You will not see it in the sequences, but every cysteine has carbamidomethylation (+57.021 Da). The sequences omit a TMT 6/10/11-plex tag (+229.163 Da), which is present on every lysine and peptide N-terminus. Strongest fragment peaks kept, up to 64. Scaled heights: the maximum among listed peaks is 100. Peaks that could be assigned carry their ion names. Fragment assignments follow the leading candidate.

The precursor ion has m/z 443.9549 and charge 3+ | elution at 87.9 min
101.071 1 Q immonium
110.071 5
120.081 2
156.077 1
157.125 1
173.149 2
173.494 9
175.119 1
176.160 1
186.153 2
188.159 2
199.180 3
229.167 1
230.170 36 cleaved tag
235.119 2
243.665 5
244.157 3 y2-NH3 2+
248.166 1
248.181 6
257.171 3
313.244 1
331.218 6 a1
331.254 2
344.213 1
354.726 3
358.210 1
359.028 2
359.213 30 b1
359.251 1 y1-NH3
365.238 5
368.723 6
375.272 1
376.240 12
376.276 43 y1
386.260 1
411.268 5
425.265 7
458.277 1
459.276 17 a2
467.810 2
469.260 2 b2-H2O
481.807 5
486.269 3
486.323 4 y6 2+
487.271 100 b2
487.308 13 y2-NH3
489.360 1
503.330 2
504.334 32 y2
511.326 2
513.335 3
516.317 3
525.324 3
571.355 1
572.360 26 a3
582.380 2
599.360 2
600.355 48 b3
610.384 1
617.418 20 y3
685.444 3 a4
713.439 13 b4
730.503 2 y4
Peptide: EQILLQK
Confidence: high
Theoretical neutral mass: 1328.8433 Da
Bond coverage: 6 of 6
Organism: Sus scrofa
Observed mass: 1328.843 Da
Order not shown by the fragments: none

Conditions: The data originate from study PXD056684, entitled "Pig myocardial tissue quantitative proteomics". Organism(s): Sus scrofa domesticus. Experimental condition: strain: Large White; material: myocardial tissue. Enzyme: trypsin. Fragment spectra were generated by HCD and measured on Orbitrap Fusion.